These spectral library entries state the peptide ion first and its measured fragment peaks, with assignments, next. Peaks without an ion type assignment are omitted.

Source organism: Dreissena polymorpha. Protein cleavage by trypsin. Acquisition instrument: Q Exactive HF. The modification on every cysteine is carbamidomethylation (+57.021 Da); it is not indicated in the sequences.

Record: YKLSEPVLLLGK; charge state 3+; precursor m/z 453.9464
102.05	6 Imm-E
129.10	82 y1-H2O
130.09	20 y1-NH3
136.08	63 Imm-Y
147.11	37 y1
169.13	34 internal PV-CO
173.13	5 internal LS-CO
183.11	4 internal LS-H2O
185.16	12 internal VL-CO
186.12	21 y2-H2O
197.13	21 internal PV
199.18	45 internal LL-CO
201.12	6 internal LS
204.13	100 y2
213.16	5 internal VL
227.10	15 internal EP
227.17	40 internal LL
292.17	16 b2
296.12	4 internal SEP-H2O
310.21	14 internal PVL
311.17	5 b5++
314.13	6 internal SEP
317.22	81 y3
350.69	6 b6-H2O++
359.69	16 b6++
370.26	5 y7++
387.24	6 b3-H2O
405.25	6 b3
423.30	5 internal PVLL
430.30	37 y4
458.26	6 internal KLSE
543.39	57 y5
621.32	35 b5
642.45	6 y6
718.38	5 b6
739.50	8 y7
817.44	6 b7
Estimated confidence: almost certain, 99%

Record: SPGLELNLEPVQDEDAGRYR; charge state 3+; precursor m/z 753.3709
157.10	37 a2
175.12	67 y1
185.09	30 b2
224.10	8 b3-H2O
242.11	74 b3
268.16	11 internal PGL
311.67	9 y5++
327.20	36 a4
355.20	13 b4
357.18	11 internal ELN
397.21	12 internal PGLE
433.71	8 y7++
466.24	10 b5-H2O
605.32	10 y5-NH3
622.34	32 y5
653.31	100 y11++
709.32	21 y12-NH3++
717.83	12 y12++
774.37	11 y13++
822.89	8 y14-NH3++
831.39	37 y14++
849.37	9 y7-NH3
866.41	27 y7
887.94	65 y15++
935.47	8 b9-H2O
943.94	9 y16-NH3++
952.46	64 y16++
1009.01	10 y17++
1037.51	44 y18++
1288.60	21 y11-NH3
1305.62	9 y11
Estimated confidence: almost certain, 99%

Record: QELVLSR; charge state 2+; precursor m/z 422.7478
72.08	27 Imm-V
84.04	10 Imm-E-H2O
86.10	100 Imm-L/I
101.07	5 a1
102.06	7 Imm-E
112.09	2 Imm-R-NH3
129.11	2 Imm-R
158.09	6 y1-NH3
173.13	29 internal LS-CO
175.12	28 y1
185.16	5 internal LV-CO
201.12	8 internal LS
213.16	2 internal LV
215.14	7 internal EL-CO
230.11	6 a2
240.10	15 b2-H2O
241.08	2 b2-NH3
243.13	5 internal EL
245.12	6 y2-NH3
258.11	5 b2
262.15	14 y2
353.18	2 b3-H2O
354.17	5 b3-NH3
358.21	6 y3-NH3
375.24	35 y3
413.74	24 precursor-H2O++
457.28	2 y4-NH3
474.30	25 y4
587.39	24 y5
716.43	2 y6
Estimated confidence: almost certain, 99%

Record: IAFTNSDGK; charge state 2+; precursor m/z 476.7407
84.08	11 Imm-K-NH3
86.10	100 Imm-L/I
87.06	1 Imm-N
88.04	3 Imm-D
120.08	27 Imm-F
129.10	19 y1-H2O
130.09	3 y1-NH3
147.11	5 y1
157.13	20 a2
175.07	4 internal SD-CO
185.13	11 b2
186.12	2 y2-H2O
202.08	2 internal NS
203.07	3 internal SD
204.14	12 y2
216.10	2 internal TN
221.13	1 internal FT-CO
249.12	2 internal FT
319.16	5 y3
406.19	6 y4
418.16	1 internal TNSD
433.25	1 b4
503.21	1 y5-NH3
520.23	6 y5
621.28	10 y6
768.35	8 y7
839.39	5 y8
Estimated confidence: almost certain, 99%

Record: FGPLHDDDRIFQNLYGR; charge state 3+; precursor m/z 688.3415
155.08	20 internal GP
158.09	4 y1-NH3
175.12	39 y1
177.10	7 a2
183.15	37 internal PL-CO
205.10	7 b2
211.14	7 internal PL
215.12	4 y2-NH3
232.14	6 y2
251.15	5 internal LH
253.09	8 internal HD
302.15	16 b3
508.28	4 y4
524.30	6 a5
552.29	6 b5
578.26	4 internal PLHDD
583.83	34 y9++
587.96	8 y14+++
620.31	16 y15+++
622.33	14 y5
632.83	5 y10-NH3++
639.32	20 y16+++
639.65	29 y16+++ M+1
641.34	74 y10++
698.85	43 y11++
733.37	6 y6-NH3
747.85	6 y12-NH3++
750.40	7 y6
756.37	69 y12++
816.38	16 y13-NH3++
824.90	100 y13++
881.43	48 y14++
897.46	17 y7
929.97	13 y15++
958.47	13 y16++
1010.54	14 y8
Estimated confidence: almost certain, 99%